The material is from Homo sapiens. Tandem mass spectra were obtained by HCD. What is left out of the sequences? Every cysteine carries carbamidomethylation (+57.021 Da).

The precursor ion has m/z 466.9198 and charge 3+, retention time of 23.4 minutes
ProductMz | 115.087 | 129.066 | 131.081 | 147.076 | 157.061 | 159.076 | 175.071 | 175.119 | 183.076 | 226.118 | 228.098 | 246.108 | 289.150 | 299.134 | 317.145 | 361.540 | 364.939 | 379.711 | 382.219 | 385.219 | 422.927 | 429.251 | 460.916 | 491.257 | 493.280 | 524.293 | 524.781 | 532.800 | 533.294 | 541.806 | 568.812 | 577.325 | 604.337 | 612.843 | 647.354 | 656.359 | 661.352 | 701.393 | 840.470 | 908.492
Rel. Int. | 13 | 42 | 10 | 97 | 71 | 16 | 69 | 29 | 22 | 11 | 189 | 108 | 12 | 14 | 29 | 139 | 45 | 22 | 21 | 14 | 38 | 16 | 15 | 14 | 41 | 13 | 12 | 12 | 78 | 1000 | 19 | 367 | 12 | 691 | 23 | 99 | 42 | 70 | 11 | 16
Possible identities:
#1 SSAAPQRPISTQR (99%)
Modified residues: none; Molecular formula: C57H99N21O20; Matched intensity: 89%; Cleavages seen: 10 of 12
Peak annotations:
* 175.119 = y1
* 491.257 = y4
* 604.337 = y5
* 701.393 = y6
* 429.251 = y7(2+)
* 493.280 = y8(2+)
* 541.806 = y9(2+)
* 577.325 = y10(2+)
* 385.219 = y10(3+)
* 612.843 = y11(2+)
* 656.359 = y12(2+)
* 175.071 = b2
* 246.108 = b3
* 317.145 = b4
* 908.492 = b9
* 840.470 = y7-NH3
* 532.800 = y9-H2O(2+)
* 533.294 = y9-NH3(2+)
* 568.812 = y10-NH3(2+)
* 647.354 = y12-H2O(2+)
* 157.061 = b2-H2O
* 228.098 = b3-H2O
* 299.134 = b4-H2O
* 147.076 = a2
* 289.150 = a4
* 460.916 = precursor-H2O(3+)
* 131.081 = SA-CO internal
* 159.076 = SA internal
* 226.118 = PQ internal
* 382.219 = PQR internal